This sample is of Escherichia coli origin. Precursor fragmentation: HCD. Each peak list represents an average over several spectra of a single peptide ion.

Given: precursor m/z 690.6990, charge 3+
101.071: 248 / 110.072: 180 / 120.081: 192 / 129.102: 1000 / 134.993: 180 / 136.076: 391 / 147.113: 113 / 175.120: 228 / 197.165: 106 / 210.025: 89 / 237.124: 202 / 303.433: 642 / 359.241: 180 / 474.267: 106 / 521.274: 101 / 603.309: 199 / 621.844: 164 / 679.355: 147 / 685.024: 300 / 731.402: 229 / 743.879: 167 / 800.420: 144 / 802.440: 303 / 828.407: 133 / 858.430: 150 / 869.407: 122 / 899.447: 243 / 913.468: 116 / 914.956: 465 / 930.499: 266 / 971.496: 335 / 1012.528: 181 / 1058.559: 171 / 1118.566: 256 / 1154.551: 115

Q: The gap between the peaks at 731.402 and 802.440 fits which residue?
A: The observed gap, 71.038, agrees with the residue mass of alanine (A), 71.037.

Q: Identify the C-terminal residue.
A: R = arginine.

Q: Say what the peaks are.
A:
101.071  Imm-Q
175.120  y1
359.241  y3
474.267  y4
521.274  y9-NH3++
603.309  y5
621.844  y11++
679.355  y12++
685.024  precursor-NH3+++
731.402  y6
743.879  y13++
800.420  y14++
802.440  y7
828.407  b7
899.447  b8
913.468  y8-NH3
914.956  y16++
930.499  y8
971.496  y17++
1012.528  b9
1058.559  y9

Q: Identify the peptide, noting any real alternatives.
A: KLNDLEDALQQAKEDLAR [secure, 99%]

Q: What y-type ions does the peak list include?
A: y1, y3, y4, y5, y6, y7, y8, y9, y11, y12, y13, y14, y16 and y17.

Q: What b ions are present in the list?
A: b7, b8 and b9.